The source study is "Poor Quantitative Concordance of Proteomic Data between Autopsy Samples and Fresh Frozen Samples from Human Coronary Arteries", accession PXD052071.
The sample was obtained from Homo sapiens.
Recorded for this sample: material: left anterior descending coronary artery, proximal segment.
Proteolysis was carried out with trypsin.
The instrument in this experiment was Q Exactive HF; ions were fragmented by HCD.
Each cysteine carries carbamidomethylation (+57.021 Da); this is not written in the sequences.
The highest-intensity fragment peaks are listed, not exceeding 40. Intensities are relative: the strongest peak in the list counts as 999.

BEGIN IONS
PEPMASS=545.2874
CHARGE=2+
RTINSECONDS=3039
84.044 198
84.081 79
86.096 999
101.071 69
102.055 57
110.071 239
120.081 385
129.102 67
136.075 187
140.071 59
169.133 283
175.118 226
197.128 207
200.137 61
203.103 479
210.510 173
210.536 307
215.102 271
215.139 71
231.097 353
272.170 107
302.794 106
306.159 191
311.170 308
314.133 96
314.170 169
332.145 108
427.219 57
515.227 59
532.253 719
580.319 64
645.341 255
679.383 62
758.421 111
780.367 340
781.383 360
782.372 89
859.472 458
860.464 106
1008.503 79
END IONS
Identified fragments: 86.10 imm. L/I, 532.25 y4, 203.10 a2, 859.47 y7, 231.10 b2, 645.34 y5, 175.12 y1, 197.13 TL-H2O internal, 84.04 imm. E-H2O, 306.16 y2, 314.17 y5-H2O²⁺, 758.42 y6, 332.15 b3, 314.13 b3-H2O, 215.14 TL internal, 515.23 y4-NH3, 427.22 b4-H2O, 102.06 imm. E
Best match: TETLIPEMR
Assignment confidence: probable
Close rivals: nothing close
Mods: none
Molecular formula: C46H80N12O16S
Theoretical neutral mass: 1088.5536 Da
Precursor mass error: +6.1 ppm
Intensity explained: 56%
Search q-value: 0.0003
Neutral mass: 1088.560 Da